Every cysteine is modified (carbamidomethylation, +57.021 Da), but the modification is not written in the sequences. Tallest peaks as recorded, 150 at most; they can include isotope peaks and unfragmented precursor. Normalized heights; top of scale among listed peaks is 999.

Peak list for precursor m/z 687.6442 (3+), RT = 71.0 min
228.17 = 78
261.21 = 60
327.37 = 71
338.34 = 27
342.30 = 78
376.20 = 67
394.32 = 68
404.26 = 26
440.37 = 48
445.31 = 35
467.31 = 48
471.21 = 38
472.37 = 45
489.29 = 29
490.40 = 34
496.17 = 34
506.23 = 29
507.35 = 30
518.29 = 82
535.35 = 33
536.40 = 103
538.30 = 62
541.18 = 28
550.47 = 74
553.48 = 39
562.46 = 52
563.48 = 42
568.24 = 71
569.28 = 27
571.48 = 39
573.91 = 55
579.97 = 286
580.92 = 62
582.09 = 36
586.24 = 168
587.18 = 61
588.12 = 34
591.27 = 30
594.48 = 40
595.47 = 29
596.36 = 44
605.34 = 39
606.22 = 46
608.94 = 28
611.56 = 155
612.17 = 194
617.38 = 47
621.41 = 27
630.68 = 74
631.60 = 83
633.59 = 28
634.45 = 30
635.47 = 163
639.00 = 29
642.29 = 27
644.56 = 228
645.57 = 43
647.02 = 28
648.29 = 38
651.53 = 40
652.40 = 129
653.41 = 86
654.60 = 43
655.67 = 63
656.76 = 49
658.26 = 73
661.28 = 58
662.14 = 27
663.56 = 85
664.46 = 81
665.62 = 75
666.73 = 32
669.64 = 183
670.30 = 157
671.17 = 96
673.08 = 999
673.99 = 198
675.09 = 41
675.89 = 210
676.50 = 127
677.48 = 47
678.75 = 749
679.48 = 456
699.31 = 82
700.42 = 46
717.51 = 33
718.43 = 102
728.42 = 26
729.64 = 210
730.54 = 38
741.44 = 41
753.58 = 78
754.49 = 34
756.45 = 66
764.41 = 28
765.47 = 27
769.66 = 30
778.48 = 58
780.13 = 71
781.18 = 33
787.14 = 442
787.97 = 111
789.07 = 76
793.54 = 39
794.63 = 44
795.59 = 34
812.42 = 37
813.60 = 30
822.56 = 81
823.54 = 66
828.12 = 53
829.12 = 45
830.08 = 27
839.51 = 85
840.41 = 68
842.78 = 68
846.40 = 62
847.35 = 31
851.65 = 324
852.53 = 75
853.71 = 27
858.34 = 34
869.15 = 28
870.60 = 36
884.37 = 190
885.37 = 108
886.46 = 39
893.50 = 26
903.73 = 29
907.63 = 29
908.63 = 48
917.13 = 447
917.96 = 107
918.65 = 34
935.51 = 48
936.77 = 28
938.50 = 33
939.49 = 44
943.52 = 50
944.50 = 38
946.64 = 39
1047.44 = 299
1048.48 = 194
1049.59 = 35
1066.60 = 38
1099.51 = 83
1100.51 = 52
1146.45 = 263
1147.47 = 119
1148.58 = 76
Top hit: EVMEDLGESKYQNAEYR (0.99)
PTMs: none | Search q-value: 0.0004
Ion assignments:
467.31 y3
489.29 b4
536.40 y8++
538.30 y4
579.97 y9++
586.24 b5-H2O
587.18 b5-H2O M+1
635.47 y10-H2O++ or y5-NH3
644.56 y10++
652.40 y5
673.08 y11++
699.31 b6-H2O
700.42 b6-H2O M+1
729.64 y12++
787.14 y13++
851.65 y14++
917.13 y15++
943.52 y7
944.50 y7 M+1

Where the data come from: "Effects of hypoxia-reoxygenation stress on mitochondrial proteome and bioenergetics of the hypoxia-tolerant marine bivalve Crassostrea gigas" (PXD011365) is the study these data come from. Taxonomy: Magallana gigas. Conditions of this sample: material: gill mitochondria; extract: phosphoprotein-enriched mitochondrial proteins. Cleaved with trypsin. How were the ions fragmented? By CID. Fragment m/z values are accurate only to about 0.5.